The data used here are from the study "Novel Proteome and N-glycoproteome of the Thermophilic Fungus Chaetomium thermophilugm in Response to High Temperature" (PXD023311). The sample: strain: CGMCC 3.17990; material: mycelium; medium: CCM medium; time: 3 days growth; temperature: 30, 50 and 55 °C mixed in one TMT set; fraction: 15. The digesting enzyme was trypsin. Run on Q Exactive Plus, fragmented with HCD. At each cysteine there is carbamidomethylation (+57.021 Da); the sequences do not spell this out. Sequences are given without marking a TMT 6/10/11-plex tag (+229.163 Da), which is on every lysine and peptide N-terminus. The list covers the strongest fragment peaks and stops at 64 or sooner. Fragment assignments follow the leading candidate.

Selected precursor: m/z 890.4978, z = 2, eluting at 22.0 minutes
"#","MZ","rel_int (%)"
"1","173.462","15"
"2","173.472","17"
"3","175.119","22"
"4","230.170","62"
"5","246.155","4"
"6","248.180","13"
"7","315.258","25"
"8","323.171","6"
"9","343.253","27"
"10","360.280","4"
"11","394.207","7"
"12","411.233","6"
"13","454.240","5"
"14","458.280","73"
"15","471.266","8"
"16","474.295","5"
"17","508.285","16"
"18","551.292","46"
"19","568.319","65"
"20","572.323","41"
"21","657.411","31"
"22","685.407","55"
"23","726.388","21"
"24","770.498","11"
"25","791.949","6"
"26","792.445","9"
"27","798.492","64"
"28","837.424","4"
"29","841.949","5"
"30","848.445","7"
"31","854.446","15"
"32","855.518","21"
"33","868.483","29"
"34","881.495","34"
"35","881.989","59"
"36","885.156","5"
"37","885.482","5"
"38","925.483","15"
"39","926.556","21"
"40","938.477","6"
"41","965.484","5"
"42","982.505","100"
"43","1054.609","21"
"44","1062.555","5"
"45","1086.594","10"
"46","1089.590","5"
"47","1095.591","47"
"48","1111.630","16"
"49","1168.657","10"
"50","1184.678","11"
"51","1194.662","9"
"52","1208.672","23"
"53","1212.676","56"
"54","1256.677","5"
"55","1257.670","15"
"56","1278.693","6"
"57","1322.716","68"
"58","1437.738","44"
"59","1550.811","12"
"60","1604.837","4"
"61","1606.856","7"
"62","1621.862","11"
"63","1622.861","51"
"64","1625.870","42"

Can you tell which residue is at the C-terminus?
Arginine (R)

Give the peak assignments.
175.119 -> y1; 246.155 -> y2; 471.266 -> y4; 568.319 -> y5; 726.388 -> y7; 854.446 -> y8; 925.483 -> y9; 982.505 -> y10; 1095.591 -> y11; 1208.672 -> y12; 1322.716 -> y13; 1437.738 -> y14; 343.253 -> b1; 458.280 -> b2; 572.323 -> b3; 685.407 -> b4; 798.492 -> b5; 855.518 -> b6; 926.556 -> b7; 1054.609 -> b8; 1111.630 -> b9; 1212.676 -> b10; 454.240 -> y4-17; 551.292 -> y5-17; 837.424 -> y8-17; 965.484 -> y10-17; 1194.662 -> b10-18; 315.258 -> a1; 657.411 -> a4; 770.498 -> a5; 1184.678 -> a10; 881.495 -> parent-18(2+); 881.989 -> parent-17(2+); 323.171 -> internal PPQ; 394.207 -> internal PPQA; 230.170 -> cleaved tag

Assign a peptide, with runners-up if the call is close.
{"IDNLIGAQGTPPQAR": "99%"}

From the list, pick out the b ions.
b1, b2, b3, b4, b5, b6, b7, b8, b9 and b10.

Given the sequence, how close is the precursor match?
We calculate m/z 890.4994, so the error is -1.8 ppm.